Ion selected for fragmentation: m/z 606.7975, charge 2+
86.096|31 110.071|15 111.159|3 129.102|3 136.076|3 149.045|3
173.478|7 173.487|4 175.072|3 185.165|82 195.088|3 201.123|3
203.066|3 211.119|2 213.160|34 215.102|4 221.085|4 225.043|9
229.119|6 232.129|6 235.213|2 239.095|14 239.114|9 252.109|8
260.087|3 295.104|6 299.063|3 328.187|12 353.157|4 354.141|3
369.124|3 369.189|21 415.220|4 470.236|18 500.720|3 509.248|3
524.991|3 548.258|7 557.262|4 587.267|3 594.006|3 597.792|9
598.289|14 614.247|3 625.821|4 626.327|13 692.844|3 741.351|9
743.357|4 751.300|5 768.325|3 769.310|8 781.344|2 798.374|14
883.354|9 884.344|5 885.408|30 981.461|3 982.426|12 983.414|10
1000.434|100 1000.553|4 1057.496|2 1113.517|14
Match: VLDSGDGVTHNV
Confidence: 99%
PTMs: none | Theoretical neutral mass: 1211.5782 Da | Mass error: +1.8 ppm | Explained intensity: 80% | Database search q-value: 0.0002
Labelled peaks: 1000.434 y10; 185.165 a2; 213.160 b2; 86.096 imm. L/I; 885.408 y9; 369.189 y3; 470.236 y4; 110.071 imm. H; 1113.517 y11; 598.289 p-NH3++; 798.374 y8; 626.327 y6; 328.187 b3; 982.426 y10-H2O; 983.414 y10-NH3; 239.114 TH internal; 741.351 y7; 597.792 p-H2O++; 252.109 HN internal; 548.258 b11++; 232.129 y2; 229.119 LD internal; 743.357 b8; 557.262 y11++; 353.157 THN internal; 215.102 y2-NH3; 415.220 b4; 203.066 DS internal; 500.720 y10++; 260.087 DSG internal; 981.461 b10; 175.072 DS-CO internal; 587.267 b6; 201.123 VT internal; 781.344 y8-NH3; 211.119 TH-CO internal

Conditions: Source organism: Homo sapiens. Recorded for this sample: run type: fraction series; strain: SK-N-MC expressing HLA-A*02:01; material: cells; health: Ewing sarcoma; treatment: interferon gamma; dose: 100 IU/mL; time: 24 h; extract: HLA class I peptides (bb7.2 immunoprecipitation); fraction: 2. Sample preparation did not include digestion with a protease. The instrument in this experiment was Orbitrap Fusion; ions were fragmented by HCD.